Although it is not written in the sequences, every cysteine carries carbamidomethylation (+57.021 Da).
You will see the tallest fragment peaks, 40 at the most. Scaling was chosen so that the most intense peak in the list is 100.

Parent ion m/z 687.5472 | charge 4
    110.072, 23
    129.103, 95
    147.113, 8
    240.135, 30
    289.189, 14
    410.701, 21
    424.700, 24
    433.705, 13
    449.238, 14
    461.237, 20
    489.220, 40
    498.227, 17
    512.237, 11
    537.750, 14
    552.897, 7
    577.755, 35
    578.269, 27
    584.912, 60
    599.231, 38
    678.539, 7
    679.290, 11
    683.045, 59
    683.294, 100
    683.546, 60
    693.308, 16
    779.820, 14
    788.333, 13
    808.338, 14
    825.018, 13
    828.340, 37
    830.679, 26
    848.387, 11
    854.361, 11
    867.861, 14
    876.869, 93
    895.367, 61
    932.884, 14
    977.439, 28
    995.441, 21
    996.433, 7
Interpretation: EKDENLHEPPSSDDMKSDDESSQK [0.99]
Modified residues: none; Elemental formula: C109H171N31O50S; Precursor error: +3.1 ppm; Cleavages seen: 13 of 23; Protein: Transcription factor 12 (TCF12, Q99081); Position in protein: 524-547; Species: Homo sapiens; Precursor neutral mass: 2746.160 Da
Fragment matches: 147.11 [y1]; 449.24 [y4]; 693.31 [y6]; 808.34 [y7]; 895.37 [y8]; 512.24 [y9++]; 577.76 [y10++]; 779.82 [y14++]; 828.34 [y15++]; 876.87 [y16++]; 584.91 [y16+++]; 830.68 [y22+++]; 433.71 [b7++]; 995.44 [b8]; 498.23 [b8++]; 825.02 [b22+++]; 129.10 [y1-H2O]; 867.86 [y16-H2O++]; 932.88 [y17-NH3++]; 240.14 [b2-H2O]; 599.23 [b5-NH3]; 848.39 [b7-H2O]; 424.70 [b7-H2O++]; 977.44 [b8-H2O]; 489.22 [b8-H2O++]; 537.75 [b9-H2O++]; 788.33 [b14-H2O++]; 683.05 [precursor-H2O++++]; 683.29 [precursor-NH3++++]; 110.07 [imm. H]; 683.55 [precursor-NH3++++ 13C]

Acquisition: Species: Homo sapiens. Proteins were subjected to digestion with trypsin. Ion dissociation was performed by HCD.